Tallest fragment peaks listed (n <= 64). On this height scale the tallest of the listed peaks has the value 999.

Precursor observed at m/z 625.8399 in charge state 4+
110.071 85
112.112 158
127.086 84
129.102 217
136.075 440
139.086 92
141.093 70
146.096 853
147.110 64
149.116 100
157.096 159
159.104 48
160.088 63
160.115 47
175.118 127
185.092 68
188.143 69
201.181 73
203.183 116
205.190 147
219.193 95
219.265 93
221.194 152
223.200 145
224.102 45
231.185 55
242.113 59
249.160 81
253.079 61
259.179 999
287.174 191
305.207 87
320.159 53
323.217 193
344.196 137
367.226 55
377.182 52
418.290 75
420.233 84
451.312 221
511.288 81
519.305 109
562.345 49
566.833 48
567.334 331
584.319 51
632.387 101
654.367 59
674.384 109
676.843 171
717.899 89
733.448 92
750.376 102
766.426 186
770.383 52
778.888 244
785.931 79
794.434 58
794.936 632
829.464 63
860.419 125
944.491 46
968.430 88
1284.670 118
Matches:
#1 (itraq8)-DVLVSGEYEIQETPGQK(itraq8), 90%
Modified residues: an iTRAQ 8-plex tag on the N-terminus and an iTRAQ 8-plex tag on K17; Molecular formula: C96[13C]14H178N26[15N]2O37; Backbone bonds with an ion: 5 of 16; Protein match: Transmembrane emp24 domain-containing protein (C7M84_005609, A0A3R7M9P9); Position in protein: 40-56; Taxon: Penaeus vannamei; Order not shown by the fragments: V4-T13, P14-Q16
Ion assignments: 136.075 is imm. Y, 367.226 is y4^2, 420.233 is b1, 451.312 is y1, 519.305 is b2, 562.345 is y2-NH3, 632.387 is b3, 733.448 is y4

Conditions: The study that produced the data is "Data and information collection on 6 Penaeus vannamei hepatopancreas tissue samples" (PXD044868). The biological source of the sample is Penaeus vannamei. Protease: trypsin. Run on Q Exactive HF.